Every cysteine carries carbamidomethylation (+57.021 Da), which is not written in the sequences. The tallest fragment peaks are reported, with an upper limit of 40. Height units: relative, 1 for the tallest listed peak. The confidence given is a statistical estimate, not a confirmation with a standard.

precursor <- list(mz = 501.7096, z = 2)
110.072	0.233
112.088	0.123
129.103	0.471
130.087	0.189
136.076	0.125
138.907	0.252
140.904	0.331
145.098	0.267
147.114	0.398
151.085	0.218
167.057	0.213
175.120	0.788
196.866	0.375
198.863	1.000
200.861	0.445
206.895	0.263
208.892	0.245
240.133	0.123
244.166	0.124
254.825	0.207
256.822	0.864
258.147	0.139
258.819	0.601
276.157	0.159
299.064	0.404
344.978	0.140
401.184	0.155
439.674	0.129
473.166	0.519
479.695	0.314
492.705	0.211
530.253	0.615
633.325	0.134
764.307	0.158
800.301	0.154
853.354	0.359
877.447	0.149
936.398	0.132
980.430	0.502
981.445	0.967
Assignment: no reliable match
Precursor neutral mass: 1001.405 Da

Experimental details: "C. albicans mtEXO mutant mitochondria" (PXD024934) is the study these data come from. The sample comes from Candida albicans. Sample conditions: material: isolated mitochondria; extract: FASP trypsin digest. The protein sample was treated with trypsin for digestion. Note that the data were acquired on LTQ Orbitrap Elite with HCD fragmentation.